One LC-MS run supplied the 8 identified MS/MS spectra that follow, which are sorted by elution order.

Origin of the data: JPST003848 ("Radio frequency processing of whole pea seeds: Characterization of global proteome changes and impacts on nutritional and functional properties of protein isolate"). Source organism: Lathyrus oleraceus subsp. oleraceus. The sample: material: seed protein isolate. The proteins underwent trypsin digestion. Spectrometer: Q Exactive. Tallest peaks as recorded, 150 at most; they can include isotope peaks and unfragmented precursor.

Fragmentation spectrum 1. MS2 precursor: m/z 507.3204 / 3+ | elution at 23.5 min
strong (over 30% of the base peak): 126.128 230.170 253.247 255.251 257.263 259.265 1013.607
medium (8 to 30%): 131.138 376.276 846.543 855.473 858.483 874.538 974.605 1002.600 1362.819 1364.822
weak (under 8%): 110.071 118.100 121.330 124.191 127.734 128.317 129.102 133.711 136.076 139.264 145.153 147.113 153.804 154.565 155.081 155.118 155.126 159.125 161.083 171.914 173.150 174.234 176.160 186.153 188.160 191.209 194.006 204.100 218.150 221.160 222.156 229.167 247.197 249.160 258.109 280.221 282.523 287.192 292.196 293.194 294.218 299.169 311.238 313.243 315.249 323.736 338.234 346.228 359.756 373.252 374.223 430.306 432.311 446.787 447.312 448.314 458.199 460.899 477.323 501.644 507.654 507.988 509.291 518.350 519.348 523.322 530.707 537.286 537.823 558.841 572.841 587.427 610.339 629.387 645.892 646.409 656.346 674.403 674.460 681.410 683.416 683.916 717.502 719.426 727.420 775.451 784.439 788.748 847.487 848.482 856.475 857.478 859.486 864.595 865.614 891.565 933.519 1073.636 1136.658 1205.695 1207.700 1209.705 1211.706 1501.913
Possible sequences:
1. (+229.16)-K(+229.16)SAEQAAK(+229.16), 90%
Modified residues: a TMT 6/10/11-plex tag on the N-terminus, a TMT 6/10/11-plex tag on K1 and a TMT 6/10/11-plex tag on K8; Elemental formula: C58[13C]12H121N14[15N]3O19; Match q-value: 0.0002
What each peak is: reporter (126.128) | reporter (131.138) | cleaved tag (230.170) | b1²⁺ (294.218) | b3²⁺ (373.252) | y1 (376.276) | y2 (447.312) | y2 iso1 (448.314) | precursor-NH3³⁺ (501.644) | y3 (518.350) | y3 iso1 (519.348) | b7²⁺ (572.841) | b1 (587.427) | y4-NH3 (629.387) | y4 (646.409) | b2 (674.460) | a3 (717.502) | y5 (775.451) | a4 (846.543) | b4 (874.538) | y7 (933.519) | a5 (974.605) | b5 (1002.600) | b6 (1073.636)

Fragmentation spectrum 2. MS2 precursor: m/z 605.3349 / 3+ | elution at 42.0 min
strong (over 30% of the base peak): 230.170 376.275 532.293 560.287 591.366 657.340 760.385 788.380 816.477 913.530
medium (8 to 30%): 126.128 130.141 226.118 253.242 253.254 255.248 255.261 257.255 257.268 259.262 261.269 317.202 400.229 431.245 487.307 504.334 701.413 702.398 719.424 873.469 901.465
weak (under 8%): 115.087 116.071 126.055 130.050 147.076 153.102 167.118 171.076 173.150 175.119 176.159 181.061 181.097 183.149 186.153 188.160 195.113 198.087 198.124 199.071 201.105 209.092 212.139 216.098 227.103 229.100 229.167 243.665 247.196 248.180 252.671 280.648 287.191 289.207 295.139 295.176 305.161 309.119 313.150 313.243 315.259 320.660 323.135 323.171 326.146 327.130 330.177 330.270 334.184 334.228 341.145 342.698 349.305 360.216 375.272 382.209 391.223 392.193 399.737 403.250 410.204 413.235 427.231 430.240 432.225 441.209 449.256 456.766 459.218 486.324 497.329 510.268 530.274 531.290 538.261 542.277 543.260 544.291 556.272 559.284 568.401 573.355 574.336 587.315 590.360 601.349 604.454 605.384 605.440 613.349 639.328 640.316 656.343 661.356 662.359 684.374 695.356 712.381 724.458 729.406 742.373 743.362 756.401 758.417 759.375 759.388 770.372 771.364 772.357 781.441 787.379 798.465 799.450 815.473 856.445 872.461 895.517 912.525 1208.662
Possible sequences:
1. (+229.16)-SNEPMLPPQSQK(+229.16), 99%
Modified residues: a TMT 6/10/11-plex tag on the N-terminus and a TMT 6/10/11-plex tag on K12; Elemental formula: C73[13C]8H134N18[15N]2O24S; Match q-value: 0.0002; Organism: Pisum sativum
What each peak is: reporter (126.128) | reporter (130.141) | int PP-CO (167.118) | int PP (195.113) | int QS-H2O (198.087) | int PQ-CO (198.124) | int PM-CO (201.105) | int EP-H2O (209.092) | int QS (216.098) | int PQ (226.118) | int EP (227.103) | int PM (229.100) | cleaved tag (230.170) | y2²⁺ (252.671) | a1 (289.207) | int PQS-H2O (295.139) | int PQS (313.150) | b1 (317.202) | int NEP-H2O (323.135) | int PPQ (323.171) | int NEP (341.145) | y4²⁺ (360.216) | y1 (376.275) | y5-H2O²⁺ (399.737) | y5-NH3²⁺ (400.229) | a2 (403.250) | int PPQS (410.204) | b2-H2O (413.235) | b2 (431.245) | int PQSQ (441.209) | y2-H2O (486.324) | y2-NH3 (487.307) | y2 (504.334) | a3 (532.293) | int PPQSQ (538.261) | b3-H2O (542.277) | b3-NH3 (543.260) | b3 (560.287) | y3-H2O (573.355) | y3-NH3 (574.336) | y3 (591.366) | b4-H2O (639.328) | b4-NH3 (640.316) | b4 (657.340) | y4-H2O (701.413) | y4-NH3 (702.398) | y4 (719.424) | a5 (760.385) | b5-H2O (770.372) | b5 (788.380) | y5-H2O (798.465) | y5-NH3 (799.450) | y5 (816.477) | a6 (873.469) | y6-H2O (895.517) | b6 (901.465) | y6 (913.530)

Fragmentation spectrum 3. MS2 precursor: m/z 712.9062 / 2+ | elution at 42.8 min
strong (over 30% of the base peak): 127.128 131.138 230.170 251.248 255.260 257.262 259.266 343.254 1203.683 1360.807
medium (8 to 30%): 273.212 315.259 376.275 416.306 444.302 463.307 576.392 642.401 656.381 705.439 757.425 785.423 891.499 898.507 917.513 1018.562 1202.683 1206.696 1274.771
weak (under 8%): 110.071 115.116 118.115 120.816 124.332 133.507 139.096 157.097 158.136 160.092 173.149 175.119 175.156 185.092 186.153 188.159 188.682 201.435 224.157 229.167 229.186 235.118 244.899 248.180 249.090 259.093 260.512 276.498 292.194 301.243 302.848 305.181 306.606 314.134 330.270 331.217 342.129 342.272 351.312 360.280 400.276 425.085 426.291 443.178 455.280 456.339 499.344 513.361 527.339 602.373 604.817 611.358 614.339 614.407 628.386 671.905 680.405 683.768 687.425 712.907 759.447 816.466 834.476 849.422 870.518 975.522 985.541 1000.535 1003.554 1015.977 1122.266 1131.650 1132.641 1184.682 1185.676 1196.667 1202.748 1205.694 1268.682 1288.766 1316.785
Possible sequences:
1. (+229.16)-LTM(+15.99)EEISK(+229.16), 99%
Modified residues: a TMT 6/10/11-plex tag on the N-terminus, oxidation on M3 and a TMT 6/10/11-plex tag on K8; Elemental formula: C56[13C]8H111N11[15N]2O20S; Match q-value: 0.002
What each peak is: reporter (127.128) | reporter (131.138) | cleaved tag (230.170) | a1 (315.259) | b1 (343.254) | y1 (376.275) | a2 (416.306) | b2-H2O (426.291) | b2 (444.302) | y2 (463.307) | b3-CH4SO (527.339) | y3 (576.392) | b4-CH4SO (656.381) | y4-H2O (687.425) | y4 (705.439) | precursor²⁺ (712.907) | b5-CH4SO (785.423) | y5-H2O (816.466) | y5 (834.476) | b5 (849.422) | b6-CH4SO (898.507) | y6-CH4SO (917.513) | b7-CH4SO (985.541) | y7-CH4SO (1018.562)

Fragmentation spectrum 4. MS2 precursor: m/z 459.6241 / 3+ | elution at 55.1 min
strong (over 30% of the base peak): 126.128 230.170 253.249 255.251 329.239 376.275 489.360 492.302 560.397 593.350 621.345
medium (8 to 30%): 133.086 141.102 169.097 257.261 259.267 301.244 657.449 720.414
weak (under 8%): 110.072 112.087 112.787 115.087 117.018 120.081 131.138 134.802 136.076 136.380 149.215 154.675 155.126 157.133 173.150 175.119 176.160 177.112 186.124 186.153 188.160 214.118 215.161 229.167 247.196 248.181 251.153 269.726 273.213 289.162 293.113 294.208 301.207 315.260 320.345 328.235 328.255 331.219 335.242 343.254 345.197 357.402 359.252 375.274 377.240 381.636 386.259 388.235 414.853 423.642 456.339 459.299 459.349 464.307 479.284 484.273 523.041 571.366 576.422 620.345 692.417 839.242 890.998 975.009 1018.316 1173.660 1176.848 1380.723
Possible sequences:
1. (+229.16)-VYEVPAIK(+229.16), 99%
Modified residues: a TMT 6/10/11-plex tag on the N-terminus and a TMT 6/10/11-plex tag on K8; Elemental formula: C60[13C]8H111N11[15N]2O16; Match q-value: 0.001; Organism: Pisum sativum
What each peak is: reporter (126.128) | reporter (131.138) | immonium Y (136.076) | int PA-CO (141.102) | int PA (169.097) | cleaved tag (230.170) | int YE (293.113) | a1 (301.244) | b1 (329.239) | y1-NH3 (359.252) | y1 (376.275) | a2 (464.307) | y2 (489.360) | b2 (492.302) | y3 (560.397) | a3 (593.350) | b3 (621.345) | y4 (657.449) | a4 (692.417) | b4 (720.414)

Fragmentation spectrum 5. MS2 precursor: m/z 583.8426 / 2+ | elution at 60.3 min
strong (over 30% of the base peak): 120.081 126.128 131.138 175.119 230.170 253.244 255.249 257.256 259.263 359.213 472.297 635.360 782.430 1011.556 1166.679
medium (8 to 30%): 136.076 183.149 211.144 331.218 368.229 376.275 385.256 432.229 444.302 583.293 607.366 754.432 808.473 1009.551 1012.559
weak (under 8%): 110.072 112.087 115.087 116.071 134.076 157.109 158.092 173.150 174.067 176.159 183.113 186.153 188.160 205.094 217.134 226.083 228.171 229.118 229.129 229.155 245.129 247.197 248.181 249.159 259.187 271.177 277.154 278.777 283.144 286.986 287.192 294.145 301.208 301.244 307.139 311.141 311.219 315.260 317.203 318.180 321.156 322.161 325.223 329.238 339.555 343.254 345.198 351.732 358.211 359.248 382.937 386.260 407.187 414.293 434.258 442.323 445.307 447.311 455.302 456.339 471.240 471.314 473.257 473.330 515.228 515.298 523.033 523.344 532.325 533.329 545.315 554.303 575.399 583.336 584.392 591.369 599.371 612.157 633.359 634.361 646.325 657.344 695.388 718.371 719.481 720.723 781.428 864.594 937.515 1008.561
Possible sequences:
1. (+229.16)-EIYFPLR, 98%
Modified residues: a TMT 6/10/11-plex tag on the N-terminus; Elemental formula: C54[13C]4H88N11[15N]O13; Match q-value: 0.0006
What each peak is: immonium R-NH3 (112.087) | immonium F (120.081) | reporter (126.128) | reporter (131.138) | immonium Y (136.076) | y1-H2O (157.109) | y1-NH3 (158.092) | y1 (175.119) | cleaved tag (230.170) | y2-NH3 (271.177) | a1 (331.218) | int FPL (358.211) | b1 (359.213) | y3-NH3 (368.229) | y3 (385.256) | y3 iso1 (386.260) | a2 (444.302) | a2 iso1 (445.307) | b2 (472.297) | y4-NH3 (515.298) | y4 (532.325) | y4 iso1 (533.329) | a3 (607.366) | b3 (635.360) | y5 (695.388) | a4 (754.432) | b4 (782.430) | y6 (808.473) | precursor (1166.679)

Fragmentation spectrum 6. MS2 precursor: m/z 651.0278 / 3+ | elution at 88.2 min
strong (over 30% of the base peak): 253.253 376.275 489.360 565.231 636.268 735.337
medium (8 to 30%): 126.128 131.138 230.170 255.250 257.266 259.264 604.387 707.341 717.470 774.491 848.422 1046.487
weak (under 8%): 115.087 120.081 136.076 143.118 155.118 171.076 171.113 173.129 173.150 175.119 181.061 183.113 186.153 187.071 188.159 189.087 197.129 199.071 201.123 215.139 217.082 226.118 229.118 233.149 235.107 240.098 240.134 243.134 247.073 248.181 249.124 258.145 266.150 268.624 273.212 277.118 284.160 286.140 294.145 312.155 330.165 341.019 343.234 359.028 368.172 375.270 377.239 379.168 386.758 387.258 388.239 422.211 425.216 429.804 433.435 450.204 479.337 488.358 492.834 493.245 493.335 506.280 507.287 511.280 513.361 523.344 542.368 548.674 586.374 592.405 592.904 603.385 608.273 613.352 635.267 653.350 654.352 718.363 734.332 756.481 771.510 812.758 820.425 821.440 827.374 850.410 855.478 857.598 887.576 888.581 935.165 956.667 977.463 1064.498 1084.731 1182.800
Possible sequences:
1. [+229.1629]-C[+45.9877]ADAVIESLGLDIK[+229.1629], 90%
Organism: Pisum sativum
What each peak is: reporter (126.128) | reporter (131.138) | int AV-CO (143.118) | int AV (171.113) | int SL-CO (173.129) | int SL-H2O (183.113) | int AD (187.071) | int ES-CO (189.087) | int ES-H2O (199.071) | int SL (201.123) | int IE-CO (215.139) | int ES (217.082) | int LD (229.118) | cleaved tag (230.170) | int SLG-H2O (240.134) | int IE (243.134) | int SLG (258.145) | int DAV (286.140) | int IES-H2O (312.155) | int IES (330.165) | y1 (376.275) | b1 (379.168) | a2 (422.211) | b2 (450.204) | y2 (489.360) | b3 (565.231) | y3-H2O (586.374) | y3 (604.387) | a4 (608.273) | b4 (636.268) | a5 (707.341) | y4 (717.470) | b5 (735.337) | y5-H2O (756.481) | y5 (774.491) | a6 (820.425) | b6 (848.422) | y6 (887.576) | y6 iso1 (888.581) | b7 (977.463) | b8-H2O (1046.487) | b8 (1064.498)

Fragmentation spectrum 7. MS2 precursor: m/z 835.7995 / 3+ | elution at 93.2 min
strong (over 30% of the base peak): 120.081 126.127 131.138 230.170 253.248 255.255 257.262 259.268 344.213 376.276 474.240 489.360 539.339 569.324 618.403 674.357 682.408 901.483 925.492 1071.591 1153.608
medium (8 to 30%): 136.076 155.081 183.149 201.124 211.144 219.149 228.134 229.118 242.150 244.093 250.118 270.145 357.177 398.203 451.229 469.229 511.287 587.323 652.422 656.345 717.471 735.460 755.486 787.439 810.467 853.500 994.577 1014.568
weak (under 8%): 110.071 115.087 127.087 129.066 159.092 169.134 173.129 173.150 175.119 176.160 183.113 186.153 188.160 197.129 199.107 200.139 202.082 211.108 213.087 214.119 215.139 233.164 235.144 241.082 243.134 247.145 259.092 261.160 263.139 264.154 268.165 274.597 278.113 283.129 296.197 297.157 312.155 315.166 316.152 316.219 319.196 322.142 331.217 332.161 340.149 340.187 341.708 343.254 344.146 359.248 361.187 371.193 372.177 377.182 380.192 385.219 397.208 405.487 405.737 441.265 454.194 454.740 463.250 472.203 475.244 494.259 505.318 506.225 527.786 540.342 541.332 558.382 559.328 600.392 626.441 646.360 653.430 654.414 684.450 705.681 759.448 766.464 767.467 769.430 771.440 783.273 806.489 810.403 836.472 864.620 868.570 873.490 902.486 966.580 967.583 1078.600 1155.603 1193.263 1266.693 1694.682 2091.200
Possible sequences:
1. (+229.16)-EDISINLGPLEELSNLYK(+229.16), 99%
Modified residues: a TMT 6/10/11-plex tag on the N-terminus and a TMT 6/10/11-plex tag on K18; Elemental formula: C107[13C]8H187N23[15N]2O36; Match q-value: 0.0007; Organism: Pisum sativum
What each peak is: reporter (126.127) | reporter (131.138) | immonium Y (136.076) | cleaved tag (230.170) | int LGP (268.165) | int SIN-H2O (297.157) | int SIN (315.166) | int DIS (316.152) | a1 (331.217) | int PLE (340.187) | y1-NH3 (359.248) | int LEE (372.177) | y1 (376.276) | int GPLE (397.208) | int PLEE (469.229) | b2 (474.240) | b2 iso1 (475.244) | y2 (539.339) | y2 iso1 (540.342) | a3 (559.328) | b3 (587.323) | a4 (646.360) | y3 (652.422) | y3 iso1 (653.430) | b4-H2O (656.345) | b4 (674.357) | a5 (759.448) | y4 (766.464) | y4 iso1 (767.467) | b5-H2O (769.430) | b5 (787.439) | y5 (853.500) | a6 (873.490) | b6 (901.483) | b6 iso1 (902.486) | y6 (966.580) | y6 iso1 (967.583) | b7 (1014.568) | b8 (1071.591) | y7-NH3 (1078.600)
Apparently also in the isolation window: (+229.16)-NPQLQDLDIFVNYVEIK(+229.16), 3+, precursor 836.14. Ions: b2 (441.265) | y2 (489.360) | b3 (569.324) | y3 (618.403) | b4 (682.408) | y4 (717.471) | b5 (810.467) | b6 (925.492) | y6 (994.577) | b8 (1153.608) | b9 (1266.693)

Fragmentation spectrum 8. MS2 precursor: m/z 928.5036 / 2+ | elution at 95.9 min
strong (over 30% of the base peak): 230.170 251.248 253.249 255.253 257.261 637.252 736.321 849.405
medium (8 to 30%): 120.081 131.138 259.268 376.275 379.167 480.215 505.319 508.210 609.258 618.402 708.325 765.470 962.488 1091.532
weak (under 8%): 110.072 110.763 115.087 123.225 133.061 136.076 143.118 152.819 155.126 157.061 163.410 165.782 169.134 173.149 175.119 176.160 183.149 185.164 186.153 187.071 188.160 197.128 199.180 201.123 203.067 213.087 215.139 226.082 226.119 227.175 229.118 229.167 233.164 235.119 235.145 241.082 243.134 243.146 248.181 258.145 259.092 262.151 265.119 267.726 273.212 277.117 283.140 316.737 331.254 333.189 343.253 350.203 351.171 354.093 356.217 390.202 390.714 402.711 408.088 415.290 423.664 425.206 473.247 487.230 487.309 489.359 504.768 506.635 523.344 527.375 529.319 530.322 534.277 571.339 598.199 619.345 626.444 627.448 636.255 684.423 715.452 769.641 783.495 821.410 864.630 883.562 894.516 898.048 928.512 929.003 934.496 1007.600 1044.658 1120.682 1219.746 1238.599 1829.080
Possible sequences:
1. [+229.1629]-C[+45.9877]EEVLLEFIEK[+229.1629], 90%
Organism: Pisum sativum
What each peak is: immonium F (120.081) | reporter (131.138) | cleaved tag (230.170) | a1 (351.171) | int LLE (356.217) | y1 (376.275) | b1 (379.167) | int LEF (390.202) | a2 (480.215) | y2-H2O (487.309) | y2 (505.319) | b2 (508.210) | a3 (609.258) | y3 (618.402) | b3 (637.252) | a4 (708.325) | b4 (736.321) | y4 (765.470) | a5 (821.410) | b5 (849.405) | y5 (894.516) | a6 (934.496) | b6 (962.488) | y6 (1007.600) | b7 (1091.532) | y7 (1120.682) | y8 (1219.746) | b8 (1238.599)